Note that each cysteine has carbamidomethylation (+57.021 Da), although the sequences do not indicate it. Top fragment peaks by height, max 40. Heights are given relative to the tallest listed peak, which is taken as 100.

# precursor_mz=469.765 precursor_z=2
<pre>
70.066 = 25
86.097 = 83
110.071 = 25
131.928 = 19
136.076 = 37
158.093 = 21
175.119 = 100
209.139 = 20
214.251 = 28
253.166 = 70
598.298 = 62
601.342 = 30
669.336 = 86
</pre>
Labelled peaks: 70.066 -> Imm-P, 86.097 -> Imm-L/I, 136.076 -> Imm-Y, 158.093 -> y1-NH3, 175.119 -> y1, 253.166 -> b2-NH3, 598.298 -> y4, 601.342 -> b5, 669.336 -> y5
Assignment: IRAPYYR, near certain, 99%
Monoisotopic mass: 937.5134 Da; Bond coverage: 4 of 6; Observed mass: 937.515 Da; Order not fixed by the main ion series: I1-R2, P4-Y5

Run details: Sample source (organism): Microbacterium sp. Experimental condition: strain: Viu2A. Peptides were generated by digestion with trypsin. Mass spectrometer used: Q Exactive HF.